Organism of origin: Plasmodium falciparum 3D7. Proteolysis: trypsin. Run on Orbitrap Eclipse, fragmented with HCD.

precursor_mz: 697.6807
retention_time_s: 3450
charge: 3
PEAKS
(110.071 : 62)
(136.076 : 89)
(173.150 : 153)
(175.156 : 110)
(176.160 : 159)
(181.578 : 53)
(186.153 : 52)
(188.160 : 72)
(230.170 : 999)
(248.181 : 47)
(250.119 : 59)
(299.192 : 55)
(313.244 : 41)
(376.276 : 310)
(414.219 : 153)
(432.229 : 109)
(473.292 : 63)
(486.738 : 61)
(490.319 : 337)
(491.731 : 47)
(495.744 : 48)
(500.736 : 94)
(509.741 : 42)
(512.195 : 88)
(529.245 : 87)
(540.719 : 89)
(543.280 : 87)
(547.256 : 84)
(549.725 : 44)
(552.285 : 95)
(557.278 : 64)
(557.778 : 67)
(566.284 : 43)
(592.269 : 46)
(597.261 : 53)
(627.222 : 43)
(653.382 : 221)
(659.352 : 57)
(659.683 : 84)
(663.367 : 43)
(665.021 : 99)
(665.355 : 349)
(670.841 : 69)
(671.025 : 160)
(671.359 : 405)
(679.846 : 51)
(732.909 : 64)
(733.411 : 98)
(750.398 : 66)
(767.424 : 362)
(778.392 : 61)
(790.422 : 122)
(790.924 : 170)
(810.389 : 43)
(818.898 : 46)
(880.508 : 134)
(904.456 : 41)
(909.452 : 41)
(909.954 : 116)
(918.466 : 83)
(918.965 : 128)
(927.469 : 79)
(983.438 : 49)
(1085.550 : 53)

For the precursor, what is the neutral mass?
It comes to 2090.020 Da, via (m/z − 1.00728) × 3.

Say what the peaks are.
136.076 is immonium Y; 230.170 is whole tag; 376.276 is y1; 414.219 is b2-H3PO4; 473.292 is y2-NH3; 490.319 is y2; 500.736 is b7-H3PO4++; 512.195 is b2; 529.245 is b3-H3PO4; 540.719 is b7-H2O++; 549.725 is b7++; 557.278 is b8-H3PO4++; 557.778 is b8-H3PO4++ M+1; 597.261 is b8-H2O++; 627.222 is b3; 653.382 is y3; 665.021 is prec-H3PO4+++; 670.841 is b10-H3PO4++; 732.909 is y10++; 733.411 is y10++ M+1; 750.398 is y4-NH3; 767.424 is y4; 790.422 is y11++; 790.924 is y11++ M+1; 880.508 is y5

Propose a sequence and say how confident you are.
(tmt)-S(ph)DDRNNSLINYNK(tmt)
Probability: 98%

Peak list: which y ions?
y1, y2, y3, y4, y5, y10 and y11.

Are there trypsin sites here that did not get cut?
1: after R4.